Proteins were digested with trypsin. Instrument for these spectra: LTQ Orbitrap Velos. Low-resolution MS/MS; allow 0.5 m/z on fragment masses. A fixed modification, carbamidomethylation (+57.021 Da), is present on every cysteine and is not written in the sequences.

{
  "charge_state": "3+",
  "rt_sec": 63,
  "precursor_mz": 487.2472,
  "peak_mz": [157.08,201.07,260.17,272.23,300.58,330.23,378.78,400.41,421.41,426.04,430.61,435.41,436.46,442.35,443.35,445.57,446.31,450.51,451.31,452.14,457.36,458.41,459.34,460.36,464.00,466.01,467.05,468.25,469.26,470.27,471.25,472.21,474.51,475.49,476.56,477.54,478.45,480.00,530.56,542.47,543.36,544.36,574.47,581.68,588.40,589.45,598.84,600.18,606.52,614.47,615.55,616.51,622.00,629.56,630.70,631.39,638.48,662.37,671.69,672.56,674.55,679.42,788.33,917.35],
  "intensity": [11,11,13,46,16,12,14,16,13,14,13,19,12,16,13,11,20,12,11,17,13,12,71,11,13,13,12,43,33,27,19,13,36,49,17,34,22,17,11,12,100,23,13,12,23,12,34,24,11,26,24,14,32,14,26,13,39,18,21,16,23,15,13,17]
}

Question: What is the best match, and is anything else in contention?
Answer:
* ALLNDM(+15.99)WGPGLTR: 0.99

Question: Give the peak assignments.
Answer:
| m/z | ion |
|---|---|
| 157.08 | a2 or y1-H2O |
| 272.23 | y5²⁺ |
| 446.31 | y4 |
| 459.34 | b8²⁺ |
| 543.36 | y5 |
| 544.36 | y5 isotope |
| 600.18 | y6 |
| 638.48 | y11²⁺ |
| 674.55 | b6 |
| 917.35 | b8 |